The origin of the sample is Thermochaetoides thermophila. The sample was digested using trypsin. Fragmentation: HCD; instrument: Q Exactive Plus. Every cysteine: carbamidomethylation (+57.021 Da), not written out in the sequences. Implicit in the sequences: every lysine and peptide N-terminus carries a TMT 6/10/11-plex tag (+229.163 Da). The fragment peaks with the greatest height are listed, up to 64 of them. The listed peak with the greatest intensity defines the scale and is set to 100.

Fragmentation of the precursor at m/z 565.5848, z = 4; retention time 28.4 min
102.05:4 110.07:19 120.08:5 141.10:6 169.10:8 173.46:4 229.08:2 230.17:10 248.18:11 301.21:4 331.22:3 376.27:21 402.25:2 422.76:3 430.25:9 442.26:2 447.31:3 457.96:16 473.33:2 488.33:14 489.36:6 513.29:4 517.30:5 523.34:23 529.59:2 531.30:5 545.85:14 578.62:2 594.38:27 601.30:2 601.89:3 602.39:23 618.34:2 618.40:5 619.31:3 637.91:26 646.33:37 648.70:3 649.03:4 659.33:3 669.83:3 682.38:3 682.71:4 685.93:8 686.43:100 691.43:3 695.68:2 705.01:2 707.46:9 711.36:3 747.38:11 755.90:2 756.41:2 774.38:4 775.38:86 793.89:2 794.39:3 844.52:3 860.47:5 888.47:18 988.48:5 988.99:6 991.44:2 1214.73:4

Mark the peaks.
102.05 imm. E | 141.10 internal-PA-CO | 169.10 internal-PA | 230.17 whole tag | 331.22 b1 | 376.27 y1 | 457.96 y8(3+) | 488.33 y4(2+) | 489.36 y2 | 517.30 b2 | 545.85 y5(2+) | 602.39 y6(2+) | 618.34 a3 | 618.40 y3 | 637.91 y7(2+) | 686.43 y8(2+) | 747.38 a4 | 775.38 b4 | 860.47 a5 | 888.47 b5

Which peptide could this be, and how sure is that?
TWEEIPALDKELK, 0.99

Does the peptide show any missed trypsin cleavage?
Missed cleavage count: 1; located after K10.